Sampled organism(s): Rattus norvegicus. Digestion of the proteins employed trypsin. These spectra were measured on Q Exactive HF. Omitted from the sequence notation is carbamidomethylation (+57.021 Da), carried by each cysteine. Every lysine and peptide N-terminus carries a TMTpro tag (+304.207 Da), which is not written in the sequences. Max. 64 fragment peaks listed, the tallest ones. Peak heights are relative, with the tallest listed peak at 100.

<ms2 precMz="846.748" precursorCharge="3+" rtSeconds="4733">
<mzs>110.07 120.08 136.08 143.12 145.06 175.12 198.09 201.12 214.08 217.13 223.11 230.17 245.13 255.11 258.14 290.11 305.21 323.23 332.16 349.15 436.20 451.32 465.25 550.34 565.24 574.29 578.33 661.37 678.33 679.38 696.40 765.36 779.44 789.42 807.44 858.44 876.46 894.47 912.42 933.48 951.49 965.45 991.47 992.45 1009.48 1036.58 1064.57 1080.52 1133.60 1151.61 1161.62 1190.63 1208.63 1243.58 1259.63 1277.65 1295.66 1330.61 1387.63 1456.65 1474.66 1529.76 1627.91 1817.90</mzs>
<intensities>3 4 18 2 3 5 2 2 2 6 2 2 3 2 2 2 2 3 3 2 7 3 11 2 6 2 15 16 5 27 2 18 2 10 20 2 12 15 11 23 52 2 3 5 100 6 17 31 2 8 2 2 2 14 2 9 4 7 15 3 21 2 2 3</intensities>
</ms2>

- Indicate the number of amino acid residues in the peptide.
  The peptide is 20 residues long.

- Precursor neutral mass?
  2537.222 Da, the result of (m/z minus 1.00728) times 3.

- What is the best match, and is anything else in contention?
  CLTQSGISGSYAPFSLETCR
Certainty: 0.99

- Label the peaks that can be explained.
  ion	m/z
immonium F	120.08
immonium Y	136.08
internal-SG	145.06
y1	175.12
internal-IS	201.12
internal-PF-CO	217.13
internal-PF	245.13
internal-SGI	258.14
intact tag	305.21
internal-YAP	332.16
y3	436.20
b1	465.25
a2	550.34
y4	565.24
internal-PFSLE	574.29
b2	578.33
b3-H2O	661.37
y5	678.33
b3	679.38
y6	765.36
a4	779.44
b4-H2O	789.42
b4	807.44
b5-H2O	876.46
b5	894.47
y7	912.42
b6-H2O	933.48
b6	951.49
y8-H2O	991.47
y8-NH3	992.45
y8	1009.48
a7	1036.58
b7	1064.57
y9	1080.52
b8-H2O	1133.60
b8	1151.61
b9-H2O	1190.63
b9	1208.63
y10	1243.58
b10-H2O	1277.65
b10	1295.66
y11	1330.61
y12	1387.63
y13-H2O	1456.65
y13	1474.66
b12	1529.76

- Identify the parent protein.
  Grancalcin (Gca, D3ZYI0), residues 79 to 98.

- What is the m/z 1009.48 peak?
  Ion: y8. m/z: 1009.48. Corresponds to the last 8 residues (PFSLETCR), charge 1+.

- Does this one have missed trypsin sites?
  There are none.

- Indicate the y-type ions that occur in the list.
  y1, y3, y4, y5, y6, y7, y8, y9, y10, y11, y12 and y13.